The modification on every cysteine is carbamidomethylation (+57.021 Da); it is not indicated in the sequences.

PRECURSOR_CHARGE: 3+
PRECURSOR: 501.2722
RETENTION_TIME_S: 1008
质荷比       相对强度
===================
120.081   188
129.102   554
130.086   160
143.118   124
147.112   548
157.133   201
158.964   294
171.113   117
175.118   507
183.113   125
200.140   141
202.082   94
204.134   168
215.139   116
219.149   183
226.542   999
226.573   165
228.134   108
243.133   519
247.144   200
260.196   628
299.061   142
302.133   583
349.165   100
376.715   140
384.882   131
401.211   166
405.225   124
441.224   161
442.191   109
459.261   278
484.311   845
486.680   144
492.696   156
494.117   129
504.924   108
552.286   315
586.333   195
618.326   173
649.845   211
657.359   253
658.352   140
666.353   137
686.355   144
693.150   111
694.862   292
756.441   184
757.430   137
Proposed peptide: IGPHREFLPNHGK (0.50); or LGPHREFLPNHGK (0.50)
Peak annotations, taking the likeliest candidate: 120.081 (immonium F); 129.102 (y1-H2O); 130.086 (y1-NH3); 143.118 (a2); 147.112 (y1); 171.113 (b2); 204.134 (y2); 349.165 (int PNH); 405.225 (b4); 552.286 (y5); 649.845 (b11²⁺); 666.353 (y11²⁺); 686.355 (y12-NH3²⁺); 694.862 (y12²⁺)

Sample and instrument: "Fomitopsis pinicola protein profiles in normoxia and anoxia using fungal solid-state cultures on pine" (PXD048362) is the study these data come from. Sampled organism(s): Fomitopsis pinicola. Cleaved with trypsin. Spectra from Orbitrap Exploris 480.